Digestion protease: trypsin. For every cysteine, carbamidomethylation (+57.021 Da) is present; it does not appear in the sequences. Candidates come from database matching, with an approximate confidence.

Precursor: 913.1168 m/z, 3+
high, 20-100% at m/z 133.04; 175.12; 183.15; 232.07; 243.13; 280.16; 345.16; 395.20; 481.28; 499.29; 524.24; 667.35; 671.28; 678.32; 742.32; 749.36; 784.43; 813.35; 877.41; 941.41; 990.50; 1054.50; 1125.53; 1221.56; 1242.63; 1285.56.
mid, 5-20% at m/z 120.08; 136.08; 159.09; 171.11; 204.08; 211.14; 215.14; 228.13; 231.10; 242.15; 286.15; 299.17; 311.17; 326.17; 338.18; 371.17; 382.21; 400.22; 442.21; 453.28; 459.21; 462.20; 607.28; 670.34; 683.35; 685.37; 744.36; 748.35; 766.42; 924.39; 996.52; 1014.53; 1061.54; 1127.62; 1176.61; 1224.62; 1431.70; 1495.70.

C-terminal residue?
Residue: arginine (R).

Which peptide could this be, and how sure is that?
GLGATVWVTEIDPICALQAAM(ox)EGYR
Certainty: almost certain, 99%

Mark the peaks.
y1+: 175.12
y2+: 338.18
y3+: 395.20
y4+: 524.24
y5+: 671.28
y6+: 742.32
y7+: 813.35
y8+: 941.41
y9+: 1054.50
y10+: 1125.53
y11+: 1285.56
y13+: 1495.70
y13++: 748.35
b2+: 171.11
b3+: 228.13
b4+: 299.17
b5+: 400.22
b6+: 499.29
b7+: 685.37
b8+: 784.43
b10+: 1014.53
b12+: 1242.63
y5-CH4SO+: 607.28
y6-CH4SO+: 678.32
y7-CH4SO+: 749.36
y8-CH4SO+: 877.41
y8-NH3+: 924.39
y8-H2O++: 462.20
y9-CH4SO+: 990.50
y10-CH4SO+: 1061.54
y11-CH4SO+: 1221.56
y13-CH4SO+: 1431.70
b5-H2O+: 382.21
b6-H2O+: 481.28
b7-H2O+: 667.35
b8-H2O+: 766.42
b10-H2O+: 996.52
b12-H2O+: 1224.62
PI-CO internal: 183.15
CA-CO internal: 204.08
PI internal: 211.14
EI-CO internal: 215.14
TE internal: 231.10
CA internal: 232.07
LQ internal: 242.15
EI internal: 243.13
VW internal: 286.15
IDP internal: 326.17
ICA internal: 345.16
PIC internal: 371.17
PICA internal: 442.21
TEID internal: 459.21
PICALQ internal: 683.35
imm. C(cam): 133.04
imm. Y: 136.08
imm. W: 159.09

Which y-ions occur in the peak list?
y1, y2, y3, y4, y5, y6, y7, y8, y9, y10, y11 and y13.

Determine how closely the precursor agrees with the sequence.
That is an error of +1.3 ppm, since the calculated m/z is 913.1157.